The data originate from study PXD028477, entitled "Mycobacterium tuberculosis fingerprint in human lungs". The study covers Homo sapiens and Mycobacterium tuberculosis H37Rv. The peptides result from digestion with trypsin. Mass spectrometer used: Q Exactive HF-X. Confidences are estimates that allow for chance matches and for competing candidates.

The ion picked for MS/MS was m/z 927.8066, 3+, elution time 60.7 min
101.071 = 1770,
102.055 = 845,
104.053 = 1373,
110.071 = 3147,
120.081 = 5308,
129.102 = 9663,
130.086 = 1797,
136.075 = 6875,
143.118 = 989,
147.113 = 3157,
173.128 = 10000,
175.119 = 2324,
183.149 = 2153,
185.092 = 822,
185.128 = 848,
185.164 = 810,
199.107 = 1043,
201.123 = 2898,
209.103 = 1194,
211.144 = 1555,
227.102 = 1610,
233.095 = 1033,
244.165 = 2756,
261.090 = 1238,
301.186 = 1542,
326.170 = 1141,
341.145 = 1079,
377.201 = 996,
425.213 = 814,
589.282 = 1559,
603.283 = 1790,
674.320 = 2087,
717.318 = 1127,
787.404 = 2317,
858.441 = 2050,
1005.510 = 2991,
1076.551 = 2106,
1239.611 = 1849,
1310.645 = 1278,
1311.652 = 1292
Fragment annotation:
mz,ion
175.119,y1 +R
603.283,y5
674.320,y6 +A
787.404,y7 +L
858.441,y8 +A
1005.510,y9 +F
1076.551,y10 +A
1239.611,y11 +Y
1310.645,y12 +A
102.055,a1
301.186,internal TKA
101.071,Q immonium
110.071,H immonium
120.081,F immonium
136.075,Y immonium
1311.652,y12 M+1
Candidates: {"EGSQGSHVYTKALLAYAFALAGNQER": "good"}
Modifications: none
Molecular formula: C123H189N35O39
Protein match: Alpha-2-macroglobulin (A2M, Q7SIH1)
Measured neutral mass: 2780.398 Da